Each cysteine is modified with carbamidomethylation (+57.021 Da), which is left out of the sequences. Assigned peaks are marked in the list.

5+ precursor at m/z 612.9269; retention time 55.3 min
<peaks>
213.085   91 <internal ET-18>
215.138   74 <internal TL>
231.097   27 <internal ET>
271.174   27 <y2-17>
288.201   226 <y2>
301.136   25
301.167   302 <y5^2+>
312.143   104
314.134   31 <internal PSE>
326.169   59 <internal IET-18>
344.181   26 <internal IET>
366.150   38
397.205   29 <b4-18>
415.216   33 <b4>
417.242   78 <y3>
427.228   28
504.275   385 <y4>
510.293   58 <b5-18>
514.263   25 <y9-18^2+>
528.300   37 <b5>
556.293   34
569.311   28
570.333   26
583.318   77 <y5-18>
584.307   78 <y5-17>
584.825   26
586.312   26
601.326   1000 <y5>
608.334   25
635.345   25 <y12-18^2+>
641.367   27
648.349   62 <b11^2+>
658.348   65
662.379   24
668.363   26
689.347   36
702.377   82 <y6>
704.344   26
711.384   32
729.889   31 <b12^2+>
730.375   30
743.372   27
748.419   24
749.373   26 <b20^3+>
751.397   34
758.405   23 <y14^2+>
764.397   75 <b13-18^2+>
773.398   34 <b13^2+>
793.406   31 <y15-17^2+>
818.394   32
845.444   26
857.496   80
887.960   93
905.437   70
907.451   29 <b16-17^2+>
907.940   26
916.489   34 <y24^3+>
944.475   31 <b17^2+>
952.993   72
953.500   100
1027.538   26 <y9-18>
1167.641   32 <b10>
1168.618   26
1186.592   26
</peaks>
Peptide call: AIETLIKNFHQYSVEGGKETLTPSELR 99%
Calculated mass: 3059.5928 Da; Mass error: +1.7 ppm; Matched intensity: 72%; Taxon: Homo sapiens; Stretches of unproven order: A1-E3, I6-H10, V14-G17, K18-T20, L26-R27

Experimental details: Sample origin: Homo sapiens. Experimental condition: material: urine; method: MStern blot, Q Exactive, 75 min gradient, DDA. Digestion was done with trypsin. Fragmentation mode: HCD.